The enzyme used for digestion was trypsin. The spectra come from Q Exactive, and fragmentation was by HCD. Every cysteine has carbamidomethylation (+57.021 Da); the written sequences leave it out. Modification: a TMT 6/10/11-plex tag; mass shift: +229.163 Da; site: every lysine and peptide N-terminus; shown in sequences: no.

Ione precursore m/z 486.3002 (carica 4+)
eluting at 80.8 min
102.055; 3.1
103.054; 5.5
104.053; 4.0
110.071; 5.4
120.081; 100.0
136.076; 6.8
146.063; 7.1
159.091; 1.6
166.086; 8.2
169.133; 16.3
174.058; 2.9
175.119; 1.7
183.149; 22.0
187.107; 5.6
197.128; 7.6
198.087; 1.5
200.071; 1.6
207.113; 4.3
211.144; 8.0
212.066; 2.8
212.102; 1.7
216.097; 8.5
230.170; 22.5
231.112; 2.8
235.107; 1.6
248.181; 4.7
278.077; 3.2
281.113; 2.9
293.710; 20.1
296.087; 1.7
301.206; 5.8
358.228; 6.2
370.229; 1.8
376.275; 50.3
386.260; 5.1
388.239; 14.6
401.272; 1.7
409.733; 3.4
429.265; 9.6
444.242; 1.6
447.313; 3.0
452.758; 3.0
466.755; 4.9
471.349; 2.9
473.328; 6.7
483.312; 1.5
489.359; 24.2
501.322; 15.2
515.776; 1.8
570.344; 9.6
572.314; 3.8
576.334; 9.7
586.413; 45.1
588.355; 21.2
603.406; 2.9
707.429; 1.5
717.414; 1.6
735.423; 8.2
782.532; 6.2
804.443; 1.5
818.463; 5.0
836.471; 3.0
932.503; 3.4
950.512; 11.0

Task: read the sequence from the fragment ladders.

The uncharged mass of the precursor at m/z 486.3002 (4+) is 1941.172 Da.

y series read C-terminus first; origin at water plus a proton (19.018):
y1 376.275: +357.257 = K(+229.16)
y2 489.359: +113.084 = L/I
y3 586.413: +97.054 = P
y5 782.532: +196.119 = tentatively P + V, order unknown
From the last y ion to the whole peptide (MH+): 1159.65 = an unresolved gap

b series read N-terminus first; origin at a proton (1.007):
b1 301.206: +300.199 = A with the terminal +229.16
b2 388.239: +87.033 = S
b3 501.322: +113.083 = L/I
b4 588.355: +87.033 = S
b5 735.423: +147.068 = F
b6 836.471: +101.048 = T
b7 950.512: +114.041 = N

b 950.512 plus y 782.532 differs from the neutral mass plus two protons by 210.14 = tentatively L/I + P, order unknown

Together the steps give ASLSFTN<210.14><196.119>PLK, with each open stretch written as its mass. Any L could be I.

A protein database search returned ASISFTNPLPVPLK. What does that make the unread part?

The gap of 210.14 is PL, calculated 210.137.
The gap of 196.119 is PV, calculated 196.121.
Calculated mass 1941.170 Da; observed 1941.172 Da.

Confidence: very strong
Peak labels: 376.28 is y1+ +K | 489.36 is y2+ +L | 586.41 is y3+ +P | 293.71 is y3++ | 782.53 is y5+ +PV | 301.21 is b1+ +A | 388.24 is b2+ +S | 501.32 is b3+ +I | 588.36 is b4+ +S | 735.42 is b5+ +F | 836.47 is b6+ +T | 950.51 is b7+ +N | 471.35 is y2-H2O+ | 370.23 is b2-H2O+ | 483.31 is b3-H2O+ | 570.34 is b4-H2O+ | 717.41 is b5-H2O+ | 818.46 is b6-H2O+ | 932.50 is b7-H2O+ | 473.33 is a3+ | 707.43 is a5+ | 169.13 is int(PV-CO) | 183.15 is int(PL-CO) | 197.13 is int(PV) | 198.09 is int(TN-H2O) | 207.11 is int(SF-CO) | 211.14 is int(PL) | 212.10 is int(NP) | 216.10 is int(TN) | 235.11 is int(SF) | 120.08 is imm F | 230.17 is cleaved tag